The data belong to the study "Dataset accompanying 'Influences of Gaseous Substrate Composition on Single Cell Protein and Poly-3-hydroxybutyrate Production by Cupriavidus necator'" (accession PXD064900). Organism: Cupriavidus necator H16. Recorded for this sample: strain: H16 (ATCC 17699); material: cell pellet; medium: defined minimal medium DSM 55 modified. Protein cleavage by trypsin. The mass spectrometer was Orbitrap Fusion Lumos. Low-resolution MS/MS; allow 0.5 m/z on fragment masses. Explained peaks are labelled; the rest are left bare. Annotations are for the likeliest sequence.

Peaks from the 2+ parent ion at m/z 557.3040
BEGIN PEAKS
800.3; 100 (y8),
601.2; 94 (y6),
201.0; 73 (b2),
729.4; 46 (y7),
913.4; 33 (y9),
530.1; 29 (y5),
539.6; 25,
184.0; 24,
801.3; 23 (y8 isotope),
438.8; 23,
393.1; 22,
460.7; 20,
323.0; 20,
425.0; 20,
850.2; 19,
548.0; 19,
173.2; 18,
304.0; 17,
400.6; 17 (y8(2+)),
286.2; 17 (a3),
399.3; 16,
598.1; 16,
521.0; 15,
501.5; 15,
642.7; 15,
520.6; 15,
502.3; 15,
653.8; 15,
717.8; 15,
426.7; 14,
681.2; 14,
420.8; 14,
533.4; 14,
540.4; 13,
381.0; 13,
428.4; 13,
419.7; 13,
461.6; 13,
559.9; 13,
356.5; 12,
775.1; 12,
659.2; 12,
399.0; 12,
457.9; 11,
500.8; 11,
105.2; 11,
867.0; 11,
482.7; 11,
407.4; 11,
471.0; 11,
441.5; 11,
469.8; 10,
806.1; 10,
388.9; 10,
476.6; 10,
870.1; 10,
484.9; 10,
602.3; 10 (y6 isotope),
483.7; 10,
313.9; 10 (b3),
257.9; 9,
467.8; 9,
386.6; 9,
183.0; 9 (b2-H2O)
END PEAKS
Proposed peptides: {"AEIAQAGQGIR": "firm"}
Elemental formula: C46H80N16O16; Intensity explained: 39%; Protein match: D-beta-hydroxybutyrate dehydrogenase (hbdH1, Q9X6U2); Neutral mass: 1112.593 Da; Order taken from the database: A1-E2, G7-R11